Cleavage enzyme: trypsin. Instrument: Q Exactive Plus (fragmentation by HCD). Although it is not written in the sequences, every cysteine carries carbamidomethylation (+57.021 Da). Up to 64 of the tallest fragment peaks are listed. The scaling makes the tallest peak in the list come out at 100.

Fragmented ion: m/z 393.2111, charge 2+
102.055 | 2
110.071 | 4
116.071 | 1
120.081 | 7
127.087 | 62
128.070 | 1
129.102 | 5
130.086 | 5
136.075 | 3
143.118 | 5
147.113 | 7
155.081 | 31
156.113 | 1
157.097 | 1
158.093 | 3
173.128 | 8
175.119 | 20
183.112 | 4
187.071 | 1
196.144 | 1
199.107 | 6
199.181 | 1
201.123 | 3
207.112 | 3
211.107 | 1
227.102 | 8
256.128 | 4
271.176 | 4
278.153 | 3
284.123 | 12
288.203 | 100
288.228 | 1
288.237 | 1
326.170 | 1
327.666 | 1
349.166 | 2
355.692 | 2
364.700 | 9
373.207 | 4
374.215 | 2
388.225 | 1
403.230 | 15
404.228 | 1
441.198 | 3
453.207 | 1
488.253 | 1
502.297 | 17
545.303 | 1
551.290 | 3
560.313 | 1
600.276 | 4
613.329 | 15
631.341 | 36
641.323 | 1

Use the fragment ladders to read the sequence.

The precursor is at m/z 393.2111, its charge is 2+, and its neutral mass is 784.408 Da.

Here is the y series, read from the C-terminus and starting from water plus a proton (19.018):
y1 175.119: +156.101 = R
y2 288.203: +113.084 = L/I
y3 403.230: +115.027 = D
y4 502.297: +99.067 = V
y5 631.341: +129.044 = E
The whole peptide (MH+) lies 154.07 above the last y ion, matching tentatively G + P, order unknown

The b-ion series, read from the N-terminus, with a start of 1.007 (one proton):
b2 155.081: +154.074 = tentatively G + P, order unknown
b3 284.123: +129.042 = E

These singly charged ions give only part of the sequence: [gap 154.074]EVDLR. Each L may be isoleucine.

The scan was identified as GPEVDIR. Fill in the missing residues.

- GP: calculated 154.074, observed 154.074
Peptide mass: 784.408 Da (calculated).

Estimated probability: 99%
Peak labels: y1+ (175.119) | y2+ (288.203) | y3+ (403.230) | y4+ (502.297) | y5+ (631.341) | y6++ (364.700) | b2+ (155.081) | b3+ (284.123) | y1-NH3+ (158.093) | y2-NH3+ (271.176) | y5-H2O+ (613.329) | y6-H2O++ (355.692) | a2+ (127.087) | a3+ (256.128) | internal PE-CO (199.107) | internal PE (227.102) | internal PEV (326.170) | internal PEVD (441.198) | imm E (102.055)